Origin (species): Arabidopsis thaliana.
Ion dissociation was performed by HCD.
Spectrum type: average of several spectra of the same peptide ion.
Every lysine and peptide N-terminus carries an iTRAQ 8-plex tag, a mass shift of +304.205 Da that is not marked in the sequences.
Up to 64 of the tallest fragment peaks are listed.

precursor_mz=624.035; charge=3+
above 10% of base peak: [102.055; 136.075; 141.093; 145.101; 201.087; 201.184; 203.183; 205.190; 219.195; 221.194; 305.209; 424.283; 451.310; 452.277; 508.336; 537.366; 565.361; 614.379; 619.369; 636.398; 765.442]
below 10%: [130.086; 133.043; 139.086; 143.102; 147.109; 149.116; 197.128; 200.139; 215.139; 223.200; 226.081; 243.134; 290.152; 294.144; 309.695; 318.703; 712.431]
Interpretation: FIAELENLQGK
Match probability: 99%
Chemical formula: C71[13C]14H140N20[15N]2O24 | Share of listed intensity explained: 60% | Backbone bonds with an ion: 7 of 10 | Protein: Diaminopimelate epimerase, chloroplastic (DAPF, Q9LFG2) | Protein's organism: Arabidopsis thaliana | Order not shown by the fragments: L5-L8
Marked peaks: 451.310 [y_1 +K] | 508.336 [y_2 +G] | 318.703 [y_3++ +Q] | 452.277 [b_1 +F] | 565.361 [b_2 +I] | 636.398 [b_3 +A] | 765.442 [b_4 +E] | 619.369 [y_3-NH3] | 424.283 [a_1] | 537.366 [a_2] | 201.087 [internal AE] | 215.139 [internal EL-CO] | 243.134 [internal EL] | 102.055 [imm(E)] | 305.209 [intact tag]